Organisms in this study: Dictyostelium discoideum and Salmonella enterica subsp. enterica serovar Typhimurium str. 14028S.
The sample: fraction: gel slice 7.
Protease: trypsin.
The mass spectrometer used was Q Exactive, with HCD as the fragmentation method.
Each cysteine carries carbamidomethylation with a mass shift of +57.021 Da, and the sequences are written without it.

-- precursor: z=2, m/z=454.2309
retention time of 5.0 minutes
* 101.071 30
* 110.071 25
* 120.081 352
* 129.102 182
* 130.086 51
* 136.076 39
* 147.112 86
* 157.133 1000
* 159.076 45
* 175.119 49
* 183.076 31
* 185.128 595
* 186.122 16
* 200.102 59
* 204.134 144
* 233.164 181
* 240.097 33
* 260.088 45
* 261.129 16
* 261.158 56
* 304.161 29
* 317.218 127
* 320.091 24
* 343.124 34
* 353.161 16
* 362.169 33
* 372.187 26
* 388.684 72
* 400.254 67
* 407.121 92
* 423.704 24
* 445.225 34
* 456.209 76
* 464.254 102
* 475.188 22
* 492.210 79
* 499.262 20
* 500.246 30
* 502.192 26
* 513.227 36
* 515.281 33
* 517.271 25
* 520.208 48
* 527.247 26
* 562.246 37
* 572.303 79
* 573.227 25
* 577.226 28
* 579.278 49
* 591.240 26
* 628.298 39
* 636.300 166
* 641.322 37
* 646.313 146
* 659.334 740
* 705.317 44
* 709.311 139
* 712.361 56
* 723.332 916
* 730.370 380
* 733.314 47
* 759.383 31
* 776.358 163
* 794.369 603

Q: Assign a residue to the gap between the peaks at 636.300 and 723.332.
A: Gap of 87.032 observed, consistent with residue mass 87.032 for serine (S).

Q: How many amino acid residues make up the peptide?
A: Length: 9 residues.

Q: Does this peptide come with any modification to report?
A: Yep: oxidation on M6.

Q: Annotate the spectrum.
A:
y1	147.112
y2	204.134
y3	317.218
y4	464.254
y5	579.278
y6	636.300
y7	723.332
y7++	362.169
y8	794.369
b2	185.128
b6	591.240
y1-H2O	129.102
y1-NH3	130.086
y2-H2O	186.122
y4-CH4SO	400.254
y5-CH4SO	515.281
y6-CH4SO	572.303
y7-CH4SO	659.334
y7-H2O	705.317
y7-H2O++	353.161
y8-CH4SO	730.370
y8-H2O	776.358
y8-H2O++	388.684
b6-CH4SO	527.247
b6-H2O	573.227
a2	157.133
p-H2O++	445.225
AS internal	159.076
SGD internal	260.088
GDM[Oxidation] internal	320.091
SGDM[Oxidation] internal	407.121

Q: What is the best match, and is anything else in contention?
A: IASGDM[Oxidation]LGK
Reliability: high

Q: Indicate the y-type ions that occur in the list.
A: y1, y2, y3, y4, y5, y6, y7 and y8.

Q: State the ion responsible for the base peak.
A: m/z 157.133 corresponds to a2, i.e. the first 2 residues (IA), charge 1+, minus CO.

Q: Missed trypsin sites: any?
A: None present.

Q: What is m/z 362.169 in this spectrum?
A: That peak, m/z 362.169, is y7++: the last 7 residues (SGDMLGK), charge 2+.